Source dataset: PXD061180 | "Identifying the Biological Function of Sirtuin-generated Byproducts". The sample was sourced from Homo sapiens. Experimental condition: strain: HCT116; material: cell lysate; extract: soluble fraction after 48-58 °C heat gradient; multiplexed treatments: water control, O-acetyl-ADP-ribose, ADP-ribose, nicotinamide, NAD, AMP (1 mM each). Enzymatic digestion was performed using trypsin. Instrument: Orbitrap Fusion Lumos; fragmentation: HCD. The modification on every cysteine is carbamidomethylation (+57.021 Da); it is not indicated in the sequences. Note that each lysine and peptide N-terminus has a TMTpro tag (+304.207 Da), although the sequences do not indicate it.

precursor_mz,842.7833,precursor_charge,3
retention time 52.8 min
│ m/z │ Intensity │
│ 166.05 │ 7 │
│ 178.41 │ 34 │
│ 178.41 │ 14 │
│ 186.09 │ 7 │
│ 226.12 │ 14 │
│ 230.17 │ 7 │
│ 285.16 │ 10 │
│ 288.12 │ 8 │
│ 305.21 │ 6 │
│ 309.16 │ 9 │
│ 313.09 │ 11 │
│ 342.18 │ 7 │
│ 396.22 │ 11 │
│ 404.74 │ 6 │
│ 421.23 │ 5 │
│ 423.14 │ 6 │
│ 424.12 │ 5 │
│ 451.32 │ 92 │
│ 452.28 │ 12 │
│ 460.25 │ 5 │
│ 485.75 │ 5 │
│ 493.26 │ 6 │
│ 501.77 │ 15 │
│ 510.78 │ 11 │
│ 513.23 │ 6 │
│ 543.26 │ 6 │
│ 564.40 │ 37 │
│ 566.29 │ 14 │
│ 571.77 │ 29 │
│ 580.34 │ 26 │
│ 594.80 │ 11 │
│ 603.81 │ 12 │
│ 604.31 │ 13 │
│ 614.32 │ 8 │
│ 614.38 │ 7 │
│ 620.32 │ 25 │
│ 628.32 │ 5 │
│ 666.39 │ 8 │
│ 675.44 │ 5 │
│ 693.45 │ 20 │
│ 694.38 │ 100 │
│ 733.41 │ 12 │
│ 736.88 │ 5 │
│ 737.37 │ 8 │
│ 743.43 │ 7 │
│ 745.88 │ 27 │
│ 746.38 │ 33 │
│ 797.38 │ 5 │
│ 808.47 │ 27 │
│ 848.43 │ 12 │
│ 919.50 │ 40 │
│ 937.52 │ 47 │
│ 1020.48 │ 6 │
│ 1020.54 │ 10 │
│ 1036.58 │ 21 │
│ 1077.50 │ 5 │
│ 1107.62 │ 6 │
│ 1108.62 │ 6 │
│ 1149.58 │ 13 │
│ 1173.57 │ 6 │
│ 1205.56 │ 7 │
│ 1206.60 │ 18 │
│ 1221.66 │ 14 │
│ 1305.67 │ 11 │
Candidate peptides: {"FQNPQTEGVNAVEDEIK": "very high"}
PTMs: only the fixed ones
Formula: C98[13C]14H178N24[15N]4O37
Cleavages seen: 15 of 16
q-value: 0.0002
Organism: Homo sapiens
Precursor neutral mass: 2525.328 Da
Order taken from the database: P4-Q5
Annotation: int NA = 186.09 | int PQ = 226.12 | int VNA = 285.16 | int TEG = 288.12 | intact tag = 305.21 | int GVNA = 342.18 | y1 = 451.32 | b1 = 452.28 | y5-H2O++ = 460.25 | int PQTEG = 513.23 | y2 = 564.40 | b2 = 580.34 | a3 = 666.39 | y3-H2O = 675.44 | y3 = 693.45 | b3 = 694.38 | y4 = 808.47 | b5 = 919.50 | y5 = 937.52 | b6 = 1020.54 | y6 = 1036.58 | y7 = 1107.62 | y7 isotope = 1108.62 | b7 = 1149.58 | b8 = 1206.60 | y8 = 1221.66 | b9 = 1305.67